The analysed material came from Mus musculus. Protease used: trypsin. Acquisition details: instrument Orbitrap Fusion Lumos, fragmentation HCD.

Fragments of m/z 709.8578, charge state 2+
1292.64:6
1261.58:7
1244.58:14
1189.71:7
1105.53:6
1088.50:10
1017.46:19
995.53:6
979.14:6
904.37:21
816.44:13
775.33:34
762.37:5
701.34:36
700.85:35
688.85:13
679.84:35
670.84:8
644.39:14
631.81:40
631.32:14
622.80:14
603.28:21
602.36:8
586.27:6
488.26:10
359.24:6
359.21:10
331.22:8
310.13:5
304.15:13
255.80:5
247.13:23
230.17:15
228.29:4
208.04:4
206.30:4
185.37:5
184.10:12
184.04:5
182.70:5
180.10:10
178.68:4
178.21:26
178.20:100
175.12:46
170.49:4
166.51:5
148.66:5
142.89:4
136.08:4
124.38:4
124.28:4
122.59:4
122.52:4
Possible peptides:
- [TMT6plex]-EEDGDELARR (0.99)
Modified residues: a TMT 6/10/11-plex tag on the N-terminus
Precursor mass error: +0.7 ppm
Bond coverage: 8 of 9
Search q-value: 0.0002
Protein: Oxygen-dependent coproporphyrinogen-III oxidase, mitochondrial (Cpox, P36552)
Position in protein: 106-115
Protein's organism: Mus musculus
Order not fixed by the main ion series: G4-D5
Fragment matches: 175.12 is y1, 230.17 is intact tag, 331.22 is y2, 359.21 is b1, 488.26 is b2, 603.28 is b3, 622.80 is b9++, 644.39 is y5, 700.85 is precursor-H2O++, 701.34 is precursor-NH3++, 775.33 is b5, 816.44 is y7, 904.37 is b6, 1017.46 is b7, 1088.50 is b8, 1244.58 is b9